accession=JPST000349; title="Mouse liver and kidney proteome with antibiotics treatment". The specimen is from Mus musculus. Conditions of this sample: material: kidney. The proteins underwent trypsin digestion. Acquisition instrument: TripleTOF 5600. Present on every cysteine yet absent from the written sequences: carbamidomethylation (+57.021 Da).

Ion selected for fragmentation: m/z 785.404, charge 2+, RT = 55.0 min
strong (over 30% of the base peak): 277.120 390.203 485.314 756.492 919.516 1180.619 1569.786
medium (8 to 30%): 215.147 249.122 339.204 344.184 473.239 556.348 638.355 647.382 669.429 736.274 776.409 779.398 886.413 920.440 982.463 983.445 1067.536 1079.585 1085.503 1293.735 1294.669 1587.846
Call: FELTCYSLAPQIK
Probability correct: 99%
Mods: only the fixed ones
Molecular formula: C72H112N16O21S
Theoretical neutral mass: 1568.7909 Da
Intensity explained: 63%
Backbone bonds with an ion: 6 of 12
Identified fragments:
| m/z | ion |
|---|---|
| 249.122 | a2 |
| 277.120 | b2 |
| 339.204 | internal PQI |
| 344.184 | internal ELT |
| 390.203 | b3 |
| 473.239 | b4-18 |
| 485.314 | y4 |
| 556.348 | y5 |
| 638.355 | y11-18(2+) |
| 669.429 | y6 |
| 776.409 | precursor-18(2+) |
| 919.516 | y8 |
| 1085.503 | b9 |
| 1180.619 | y10 |